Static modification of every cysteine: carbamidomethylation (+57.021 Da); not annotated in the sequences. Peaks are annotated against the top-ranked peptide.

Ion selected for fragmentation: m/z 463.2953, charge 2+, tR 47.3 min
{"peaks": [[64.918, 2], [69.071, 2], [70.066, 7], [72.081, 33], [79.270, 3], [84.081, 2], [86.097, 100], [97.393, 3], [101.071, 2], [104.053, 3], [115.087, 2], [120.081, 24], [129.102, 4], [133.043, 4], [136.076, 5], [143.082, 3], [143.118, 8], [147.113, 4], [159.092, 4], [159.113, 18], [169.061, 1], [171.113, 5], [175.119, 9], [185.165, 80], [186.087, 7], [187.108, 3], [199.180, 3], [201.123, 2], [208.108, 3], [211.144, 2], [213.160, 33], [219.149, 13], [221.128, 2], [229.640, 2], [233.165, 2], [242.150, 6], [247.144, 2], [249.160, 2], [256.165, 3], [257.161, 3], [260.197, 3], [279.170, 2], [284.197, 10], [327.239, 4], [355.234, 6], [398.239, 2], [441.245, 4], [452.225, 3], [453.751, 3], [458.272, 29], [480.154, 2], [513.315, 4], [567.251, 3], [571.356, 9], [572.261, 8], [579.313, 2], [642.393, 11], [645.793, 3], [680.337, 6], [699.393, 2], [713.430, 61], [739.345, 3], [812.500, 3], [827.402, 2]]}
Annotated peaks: 175.119 is y1 +R, 458.272 is y4 +PSV, 229.640 is y4^2+, 571.356 is y5 +L, 642.393 is y6 +A, 713.430 is y7 +A, 812.500 is y8 +V, 213.160 is b2 +IV, 284.197 is b3 +A, 355.234 is b4 +A, 257.161 is y2-NH3, 441.245 is y4-NH3, 221.128 is y4-NH3^2+, 398.239 is y8-NH3^2+, 185.165 is a2, 327.239 is a4, 115.087 is internal AA-CO, 143.082 is internal AA, 143.118 is internal VA-CO, 159.113 is internal SV-CO, 171.113 is internal VA, 187.108 is internal SV, 211.144 is internal LP, 242.150 is internal VAA, 256.165 is internal AAL, 70.066 is immonium P, 72.081 is immonium V, 86.097 is immonium L/I
Shortlist:
  IVAALPSVR, near certain
PTMs: none
Theoretical neutral mass: 924.5757 Da
Protein's organism: Porites lobata
Neutral mass: 924.576 Da
Stretches of unproven order: P6-V8

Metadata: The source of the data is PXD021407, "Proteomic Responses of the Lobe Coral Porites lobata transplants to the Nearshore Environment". The sample was taken from Porites lobata. Conditions of this sample: material: coral fragment; extract: host S9 post-mitochondrial protein fraction, tryptic digest. The protease used was trypsin. Run on Q Exactive, fragmented with HCD.